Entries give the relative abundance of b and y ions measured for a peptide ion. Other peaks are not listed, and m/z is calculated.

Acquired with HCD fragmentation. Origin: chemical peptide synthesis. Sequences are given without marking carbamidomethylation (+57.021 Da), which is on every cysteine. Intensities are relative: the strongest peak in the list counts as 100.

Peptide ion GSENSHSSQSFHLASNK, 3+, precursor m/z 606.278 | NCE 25
145.061=17% = b2, 147.113=30% = y1, 261.156=8% = y2, 274.103=8% = b3, 335.188=51% = y6^2, 348.188=14% = y3,
388.146=9% = b4, 408.722=14% = y7^2, 419.225=45% = y4, 452.238=16% = y8^2, 457.684=4% = b9^2, 475.178=9% = b5,
516.267=5% = y9^2, 532.309=72% = y5, 559.783=26% = y10^2, 574.734=4% = b11^2, 603.299=93% = y11^2, 612.237=24% = b6,
643.263=84% = b12^2, 669.368=64% = y6, 671.829=100% = y12^2, 699.269=13% = b7, 699.805=36% = b13^2, 715.345=71% = y13^2,
735.324=32% = b14^2, 772.366=70% = y14^2, 778.840=17% = b15^2, 786.301=7% = b8, 816.436=12% = y7, 835.861=46% = b16^2,
903.468=20% = y8, 914.360=9% = b9, 1001.392=11% = b10, 1148.460=17% = b11, 1205.591=5% = y11

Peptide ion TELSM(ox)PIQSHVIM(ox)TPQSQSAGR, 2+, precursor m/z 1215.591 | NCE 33
175.119=12% = y1, 231.098=29% = b2, 232.140=5% = y2, 303.178=4% = y3, 344.182=12% = b3, 390.210=11% = y4,
431.214=10% = b4, 518.268=5% = y5, 605.300=12% = y6, 733.359=4% = y7, 788.386=5% = b7, 830.411=100% = y8,
926.970=42% = y17^2, 931.459=44% = y9, 1078.495=31% = y10, 1140.535=6% = b10, 1191.579=45% = y11, 1239.604=17% = b11,
1290.647=19% = y12, 1352.688=5% = b12, 1427.706=20% = y13, 1514.738=19% = y14, 1642.797=6% = y15, 1852.933=5% = y17

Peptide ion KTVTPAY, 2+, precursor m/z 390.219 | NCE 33
182.081=100% = y1, 215.637=1% = b4^2, 230.150=9% = b2, 253.118=11% = y2, 264.163=2% = b5^2, 329.218=9% = b3,
350.171=12% = y3, 430.266=60% = b4, 451.219=2% = y4, 527.319=2% = b5, 598.356=12% = b6

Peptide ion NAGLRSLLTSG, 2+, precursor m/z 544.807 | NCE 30
163.071=86% = y2, 186.087=36% = b2, 243.109=11% = b3, 264.119=38% = y3, 356.193=5% = b4, 356.709=7% = b7^2,
377.203=3% = y4, 413.251=6% = b8^2, 463.775=16% = b9^2, 507.291=2% = b10^2, 512.294=5% = b5, 599.326=6% = b6,
712.410=44% = b7, 733.420=12% = y7, 825.494=100% = b8, 846.504=7% = y8, 903.526=46% = y9, 926.542=54% = b9,
974.563=4% = y10

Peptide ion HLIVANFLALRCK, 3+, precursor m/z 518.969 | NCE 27
147.113=7% = y1, 251.150=48% = b2, 267.674=3% = b5^2, 307.143=3% = y2, 324.187=13% = y5^2, 324.695=7% = b6^2,
364.234=9% = b3, 380.729=17% = y6^2, 398.229=12% = b7^2, 454.263=10% = y7^2, 454.771=12% = b8^2, 463.245=6% = y3,
463.303=13% = b4, 511.284=6% = y8^2, 534.340=12% = b5, 546.803=12% = y9^2, 576.329=25% = y4, 596.337=26% = y10^2,
624.882=3% = b11^2, 647.366=89% = y5, 648.383=84% = b6, 652.879=100% = y11^2, 704.898=4% = b12^2, 709.421=45% = y12^2,
760.450=31% = y6, 795.451=47% = b7, 907.518=8% = y7, 908.535=6% = b8, 979.572=3% = b9, 1021.561=5% = y8,
1092.598=8% = y9, 1191.667=2% = y10

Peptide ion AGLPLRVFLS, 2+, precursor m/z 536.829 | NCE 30
106.050=12% = y1, 219.134=14% = y2, 242.150=12% = b3, 354.232=4% = b7^2, 416.258=70% = y7^2, 427.766=5% = b8^2,
608.388=5% = b6, 621.372=6% = y5, 707.456=7% = b7, 734.456=9% = y6, 831.509=100% = y7, 854.525=37% = b8,
967.609=11% = b9